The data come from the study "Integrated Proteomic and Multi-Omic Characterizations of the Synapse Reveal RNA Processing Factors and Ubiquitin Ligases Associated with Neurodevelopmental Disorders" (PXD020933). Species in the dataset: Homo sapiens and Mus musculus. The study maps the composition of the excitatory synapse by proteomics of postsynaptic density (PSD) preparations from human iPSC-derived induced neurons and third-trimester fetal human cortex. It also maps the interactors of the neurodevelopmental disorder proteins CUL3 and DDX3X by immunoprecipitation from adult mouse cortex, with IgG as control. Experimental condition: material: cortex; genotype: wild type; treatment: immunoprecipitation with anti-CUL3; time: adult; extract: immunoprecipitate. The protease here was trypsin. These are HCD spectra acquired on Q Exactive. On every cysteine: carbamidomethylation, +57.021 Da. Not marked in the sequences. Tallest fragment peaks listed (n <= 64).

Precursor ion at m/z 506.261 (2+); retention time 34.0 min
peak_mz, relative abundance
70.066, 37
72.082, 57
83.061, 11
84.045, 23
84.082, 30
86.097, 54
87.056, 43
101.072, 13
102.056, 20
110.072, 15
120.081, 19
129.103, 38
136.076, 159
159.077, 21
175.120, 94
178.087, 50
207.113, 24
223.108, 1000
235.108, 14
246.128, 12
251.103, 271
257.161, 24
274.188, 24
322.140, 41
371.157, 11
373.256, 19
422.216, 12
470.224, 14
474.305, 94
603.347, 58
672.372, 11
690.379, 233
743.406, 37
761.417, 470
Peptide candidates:
* SYASETVVR	almost certain, 99%
Modifications: none | Formula: C43H70N12O16 | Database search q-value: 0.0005 | Protein match: Glial fibrillary acidic protein (Gfap, P03995)
Assigned peaks: 72.08 imm V; 84.05 imm E-H2O; 102.06 imm E; 136.08 imm Y; 159.08 int(AS); 175.12 y1; 207.11 int(YA-CO); 223.11 a2; 235.11 int(YA); 251.10 b2; 257.16 y2-NH3; 274.19 y2; 322.14 b3; 373.26 y3; 474.31 y4; 603.35 y5; 672.37 y6-H2O; 690.38 y6; 743.41 y7-H2O; 761.42 y7